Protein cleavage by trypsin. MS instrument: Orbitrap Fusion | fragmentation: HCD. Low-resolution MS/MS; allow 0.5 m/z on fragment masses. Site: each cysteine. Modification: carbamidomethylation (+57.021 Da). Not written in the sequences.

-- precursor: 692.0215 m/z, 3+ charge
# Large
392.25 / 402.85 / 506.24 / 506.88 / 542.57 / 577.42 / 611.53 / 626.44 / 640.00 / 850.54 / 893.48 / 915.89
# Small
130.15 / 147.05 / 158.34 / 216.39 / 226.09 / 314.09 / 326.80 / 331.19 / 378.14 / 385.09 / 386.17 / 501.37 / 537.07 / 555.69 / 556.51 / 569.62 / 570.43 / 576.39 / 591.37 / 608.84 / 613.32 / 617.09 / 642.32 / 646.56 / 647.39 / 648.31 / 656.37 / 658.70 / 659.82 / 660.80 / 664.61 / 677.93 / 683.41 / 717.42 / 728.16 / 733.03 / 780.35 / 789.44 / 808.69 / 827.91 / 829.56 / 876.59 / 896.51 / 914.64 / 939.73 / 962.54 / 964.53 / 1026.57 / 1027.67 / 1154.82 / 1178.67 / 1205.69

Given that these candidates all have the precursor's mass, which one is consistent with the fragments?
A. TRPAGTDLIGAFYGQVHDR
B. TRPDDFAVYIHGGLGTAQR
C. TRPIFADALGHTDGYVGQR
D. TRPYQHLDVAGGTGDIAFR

Option D.

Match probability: 0.99
Annotated peaks: 506.24 -> y4 | 893.48 -> y9 | 964.53 -> y10 | 1178.67 -> y12 | 658.70 -> y18^3 | 392.25 -> b6^2 | 896.51 -> b7 | 591.37 -> b10^2 | 501.37 -> b4-NH3 | 646.56 -> y13^2 or b5